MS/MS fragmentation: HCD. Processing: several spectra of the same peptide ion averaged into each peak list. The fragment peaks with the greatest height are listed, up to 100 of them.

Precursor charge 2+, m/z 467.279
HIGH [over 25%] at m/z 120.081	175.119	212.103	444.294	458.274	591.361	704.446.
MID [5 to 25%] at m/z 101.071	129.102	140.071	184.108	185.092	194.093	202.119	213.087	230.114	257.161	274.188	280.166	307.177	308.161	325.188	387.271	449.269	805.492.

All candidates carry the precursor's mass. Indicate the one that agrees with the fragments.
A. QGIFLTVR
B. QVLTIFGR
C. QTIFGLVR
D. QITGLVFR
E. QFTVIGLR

Answer: C (QTIFGLVR).

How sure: high
Interpreted peaks: y5 (591.361), y4 (444.294), p-H2O 2+ (458.274), y6 (704.446), imm(F) (120.081), b2-H2O (212.103), y1 (175.119), y7 (805.492), y2 (274.188), b2 (230.114), y3 (387.271), b3-H2O (325.188), a1 (101.071), a2 (202.119), y2-NH3 (257.161), b2-NH3 (213.087)